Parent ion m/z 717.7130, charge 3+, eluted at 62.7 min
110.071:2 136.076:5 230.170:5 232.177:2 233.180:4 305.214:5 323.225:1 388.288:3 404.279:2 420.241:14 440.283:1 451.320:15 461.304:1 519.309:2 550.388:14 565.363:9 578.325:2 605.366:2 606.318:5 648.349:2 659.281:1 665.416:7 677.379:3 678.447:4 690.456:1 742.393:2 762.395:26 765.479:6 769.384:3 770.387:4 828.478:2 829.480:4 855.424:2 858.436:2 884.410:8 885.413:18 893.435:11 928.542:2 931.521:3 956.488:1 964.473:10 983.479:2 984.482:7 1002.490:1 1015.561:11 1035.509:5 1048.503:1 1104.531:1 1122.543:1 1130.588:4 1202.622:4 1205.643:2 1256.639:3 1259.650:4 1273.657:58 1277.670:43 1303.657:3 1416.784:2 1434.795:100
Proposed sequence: [TMTpro]-VDENMAASTYSLNK[TMTpro]
Estimated confidence: secure
Close rivals: none
Mods: a TMTpro tag on the N-terminus and a TMTpro tag on K14
Elemental formula: C80[13C]14H153N19[15N]4O31S
Calculated mass: 2150.1175 Da
Precursor error: -0.1 ppm
Bond coverage: 13 of 13
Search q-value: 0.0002
Stretches of unproven order: none
Fragment annotation: {"imm Y": 136.076, "whole tag": 305.214, "b1": 404.279, "y1": 451.320, "b2": 519.309, "y2": 565.363, "b3": 648.349, "y3": 678.447, "b4": 762.395, "y4": 765.479, "b5": 893.435, "y5": 928.542, "b6": 964.473, "b7": 1035.509, "b8-H2O": 1104.531, "b8": 1122.543}

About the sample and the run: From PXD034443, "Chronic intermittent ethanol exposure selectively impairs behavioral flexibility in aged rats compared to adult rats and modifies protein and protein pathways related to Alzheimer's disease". The analysed material came from Rattus norvegicus. Sample conditions: material: hippocampus; time: aged (70 weeks old at start); tmt mix: ethanol gavage and water gavage rats; fraction: 1. Enzyme: trypsin. For these measurements the instrument was Q Exactive HF.